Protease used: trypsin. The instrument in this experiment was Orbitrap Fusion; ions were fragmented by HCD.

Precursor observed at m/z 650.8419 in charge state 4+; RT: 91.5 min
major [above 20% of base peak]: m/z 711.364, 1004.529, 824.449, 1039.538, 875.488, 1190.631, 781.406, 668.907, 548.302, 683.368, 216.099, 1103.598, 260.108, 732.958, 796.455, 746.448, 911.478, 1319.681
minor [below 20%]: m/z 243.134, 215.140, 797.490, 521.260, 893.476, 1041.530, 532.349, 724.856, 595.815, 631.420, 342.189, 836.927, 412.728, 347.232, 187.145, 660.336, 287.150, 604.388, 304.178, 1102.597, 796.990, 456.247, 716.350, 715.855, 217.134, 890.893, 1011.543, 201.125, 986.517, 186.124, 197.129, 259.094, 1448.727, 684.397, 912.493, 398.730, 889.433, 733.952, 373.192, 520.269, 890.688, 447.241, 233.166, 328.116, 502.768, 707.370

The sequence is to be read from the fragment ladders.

The precursor, m/z 650.8419 with charge state 4+, has neutral mass 2599.338 Da.

With water plus a proton (19.018) as the starting point, the y ladder from the C-terminus reads:
y 347.232: +328.214 = a stretch that the mass alone does not identify
y 532.349: +185.117 = K(+57.02)
y 631.420: +99.071 = V
y 746.448: +115.028 = D
y 875.488: +129.040 = E
y 1004.529: +129.041 = E
y 1103.598: +99.069 = V
y 1190.631: +87.033 = S
y 1319.681: +129.050 = E
y 1448.727: +129.046 = E
What is left from the last y ion to MH+: 1151.62 = a stretch that the mass alone does not identify

b series, read from the N-terminus, beginning at a proton (1.007):
b2 304.178: +303.171 = a gap consistent with F + R
b4 548.302: +244.124 = a gap consistent with F + P, or L/I + M
b5 711.364: +163.062 = Y
b6 824.449: +113.085 = L/I
b7 911.478: +87.029 = S
b8 1039.538: +128.060 = Q

Joining the ladders at b 1039.538 and y 1448.727: 113.09 = L/I

So far the sequence reads {303.171}{244.124}YLSQLEESVEEDVK(+57.02){328.214}, with masses in place of the unread parts. L stands for leucine or isoleucine, which have the same mass.

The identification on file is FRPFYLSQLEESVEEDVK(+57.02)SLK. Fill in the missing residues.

303.171 = FR (calculated 303.170)
244.124 = PF (calculated 244.121)
328.214 = SLK (calculated 328.211)
The whole peptide comes to 2599.317 Da, against 2599.338 measured.

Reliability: high
Matched peaks:
347.232,y3
532.349,y4
631.420,y5
746.448,y6
875.488,y7
1004.529,y8
502.768,y8(2+)
1103.598,y9
1190.631,y10
595.815,y10(2+)
1319.681,y11
660.336,y11(2+)
1448.727,y12
724.856,y12(2+)
781.406,y13(2+)
304.178,b2
548.302,b4
711.364,b5
824.449,b6
412.728,b6(2+)
911.478,b7
456.247,b7(2+)
1039.538,b8
520.269,b8(2+)
986.517,y8-H2O
715.855,y12-H2O(2+)
716.350,y12-NH3(2+)
836.927,y14-NH3(2+)
287.150,b2-NH3
893.476,b7-H2O
447.241,b7-H2O(2+)
683.368,a5
796.455,a6
1011.543,a8
201.125,internal-LS
215.140,internal-LE-CO
216.099,internal-SQ
243.134,internal-LE
259.094,internal-EE